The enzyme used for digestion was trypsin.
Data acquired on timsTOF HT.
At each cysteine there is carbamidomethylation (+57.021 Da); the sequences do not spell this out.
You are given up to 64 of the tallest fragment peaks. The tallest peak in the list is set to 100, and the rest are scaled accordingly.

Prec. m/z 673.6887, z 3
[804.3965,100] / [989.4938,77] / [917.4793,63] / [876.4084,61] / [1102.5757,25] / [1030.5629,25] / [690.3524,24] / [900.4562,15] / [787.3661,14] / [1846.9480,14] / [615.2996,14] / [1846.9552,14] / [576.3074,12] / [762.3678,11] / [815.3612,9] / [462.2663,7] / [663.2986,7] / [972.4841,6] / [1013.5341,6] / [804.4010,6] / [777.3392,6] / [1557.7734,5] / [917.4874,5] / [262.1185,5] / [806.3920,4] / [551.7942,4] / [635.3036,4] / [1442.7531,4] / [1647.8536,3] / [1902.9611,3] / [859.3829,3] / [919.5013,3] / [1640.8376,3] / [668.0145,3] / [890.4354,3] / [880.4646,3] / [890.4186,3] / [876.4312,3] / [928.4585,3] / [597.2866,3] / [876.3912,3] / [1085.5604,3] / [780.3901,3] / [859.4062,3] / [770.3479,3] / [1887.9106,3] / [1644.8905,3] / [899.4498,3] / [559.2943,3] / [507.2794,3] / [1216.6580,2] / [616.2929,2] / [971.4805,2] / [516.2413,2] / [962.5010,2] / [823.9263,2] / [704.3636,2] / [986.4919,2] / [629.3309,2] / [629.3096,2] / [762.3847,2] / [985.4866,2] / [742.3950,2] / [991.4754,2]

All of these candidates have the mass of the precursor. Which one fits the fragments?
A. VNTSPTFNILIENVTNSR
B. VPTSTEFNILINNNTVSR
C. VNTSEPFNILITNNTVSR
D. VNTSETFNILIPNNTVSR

B, VPTSTEFNILINNNTVSR. Matched b and y ion counts: 2 for A, 11 for B, 4 for C and 4 for D.

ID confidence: very high, 99%
Peak annotations: 462.2663 is y4, 576.3074 is y5, 690.3524 is y6, 804.3965 is y7, 917.4793 is y8, 1030.5629 is y9, 615.2996 is b6, 762.3678 is b7, 876.4084 is b8, 989.4938 is b9, 1102.5757 is b10, 787.3661 is y7-NH3, 900.4562 is y8-NH3, 1013.5341 is y9-NH3, 1902.9611 is y17-NH3, 597.2866 is b6-H2O, 859.3829 is b8-NH3, 971.4805 is b9-H2O, 1085.5604 is b10-NH3, 1640.8376 is b15-H2O, 668.0145 is prec-NH3^3, 262.1185 is int. FN, 663.2986 is int. PTSTEF